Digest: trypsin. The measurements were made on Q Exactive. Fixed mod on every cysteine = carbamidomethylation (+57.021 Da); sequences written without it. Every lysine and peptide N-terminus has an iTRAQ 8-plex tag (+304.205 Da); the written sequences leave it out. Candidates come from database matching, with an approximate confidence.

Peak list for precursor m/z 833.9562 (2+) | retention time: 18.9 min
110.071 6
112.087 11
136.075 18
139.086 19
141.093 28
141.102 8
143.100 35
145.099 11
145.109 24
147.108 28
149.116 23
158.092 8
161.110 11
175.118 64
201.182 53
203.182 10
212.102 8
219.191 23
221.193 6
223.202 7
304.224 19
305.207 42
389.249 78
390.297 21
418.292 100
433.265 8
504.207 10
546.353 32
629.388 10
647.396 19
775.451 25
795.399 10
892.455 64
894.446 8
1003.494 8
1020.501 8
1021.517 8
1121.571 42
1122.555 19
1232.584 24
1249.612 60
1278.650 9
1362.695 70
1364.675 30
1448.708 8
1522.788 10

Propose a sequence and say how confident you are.
#1 IQTQPGYAN(+0.98)TLR [0.99]

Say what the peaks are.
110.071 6 n/a
112.087 11 Imm-R-17
136.075 18 Imm-Y
139.086 19 n/a
141.093 28 n/a
141.102 8 n/a
143.100 35 n/a
145.099 11 n/a
145.109 24 n/a
147.108 28 n/a
149.116 23 n/a
158.092 8 y1-17
161.110 11 n/a
175.118 64 y1
201.182 53 n/a
203.182 10 n/a
212.102 8 n/a
219.191 23 n/a
221.193 6 n/a
223.202 7 n/a
304.224 19 n/a
305.207 42 n/a
389.249 78 y3
390.297 21 a1
418.292 100 b1
433.265 8 n/a
504.207 10 int PGYAN(+0.98)
546.353 32 b2
629.388 10 b3-18
647.396 19 b3
775.451 25 b4
795.399 10 y7
892.455 64 y8
894.446 8 n/a
1003.494 8 y9-17
1020.501 8 y9
1021.517 8 n/a
1121.571 42 y10
1122.555 19 n/a
1232.584 24 y11-17
1249.612 60 y11
1278.650 9 b9
1362.695 70 b10-17
1364.675 30 n/a
1448.708 8 n/a
1522.788 10 n/a

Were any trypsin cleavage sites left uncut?
The peptide contains none.

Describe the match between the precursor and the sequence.
Theory gives m/z 833.9569; the error is then -0.9 ppm.

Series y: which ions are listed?
y1, y3, y7, y8, y9, y10 and y11.